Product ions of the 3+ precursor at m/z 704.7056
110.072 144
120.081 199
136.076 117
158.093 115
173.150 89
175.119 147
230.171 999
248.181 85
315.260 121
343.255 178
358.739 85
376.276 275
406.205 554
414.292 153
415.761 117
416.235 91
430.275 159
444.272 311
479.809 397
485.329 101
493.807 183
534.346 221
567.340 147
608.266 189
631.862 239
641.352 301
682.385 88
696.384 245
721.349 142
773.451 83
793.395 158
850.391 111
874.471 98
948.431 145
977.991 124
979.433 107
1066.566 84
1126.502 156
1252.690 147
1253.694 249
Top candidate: [+229.1629]-K[+229.1629]ENGVFEEISN[+0.9840]SSGR
Conf.: secure, 99%
Chemical formula: C84[13C]8H148N22[15N]2O32; Mass error: +2.3 ppm; Explained intensity: 53%; Bond coverage: 10 of 14; Taxon: Mus musculus; Observed mass: 2111.095 Da; Residues whose order the peaks leave open: K1-E2, S10-N11, S12-G14
Peak identities:
175.119 → y1+
406.205 → y4+
608.266 → y6+
721.349 → y7+
850.391 → y8+
979.433 → y9+
1126.502 → y10+
358.739 → b2++
415.761 → b3++
444.272 → b4++
493.807 → b5++
567.340 → b6++
631.862 → b7++
696.384 → b8++
158.093 → y1-NH3+
120.081 → imm(F)
230.171 → tag ion

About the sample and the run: Organism: Mus musculus.